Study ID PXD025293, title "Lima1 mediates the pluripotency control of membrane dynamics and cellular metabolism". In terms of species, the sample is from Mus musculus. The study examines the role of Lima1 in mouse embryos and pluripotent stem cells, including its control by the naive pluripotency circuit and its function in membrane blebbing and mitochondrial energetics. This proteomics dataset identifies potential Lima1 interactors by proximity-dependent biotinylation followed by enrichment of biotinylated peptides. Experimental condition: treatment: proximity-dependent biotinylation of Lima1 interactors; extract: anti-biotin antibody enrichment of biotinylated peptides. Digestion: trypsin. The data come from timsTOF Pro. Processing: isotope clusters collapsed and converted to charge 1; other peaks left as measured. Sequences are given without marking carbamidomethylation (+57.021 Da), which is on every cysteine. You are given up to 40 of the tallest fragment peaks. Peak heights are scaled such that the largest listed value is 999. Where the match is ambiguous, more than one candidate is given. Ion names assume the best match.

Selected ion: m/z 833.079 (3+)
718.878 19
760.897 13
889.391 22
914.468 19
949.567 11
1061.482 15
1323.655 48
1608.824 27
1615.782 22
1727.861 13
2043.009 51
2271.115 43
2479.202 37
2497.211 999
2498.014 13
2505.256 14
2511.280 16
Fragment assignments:
mz,ion
718.878,b13(2+)
889.391,y8
1061.482,y10
1323.655,b12
1608.824,b15
1727.861,y16
2043.009,y19
2271.115,y21
2497.211,precursor
Putative peptide: PEEVSEVIFGHVLTAGCGQNPTR
Reliability: 0.90
Mods: only the fixed ones; Formula: C107H169N31O36S; Theoretical neutral mass: 2496.2067 Da; Cleavages seen: 6 of 22; Precursor neutral mass: 2496.215 Da; Cleavage: one end was not made by the enzyme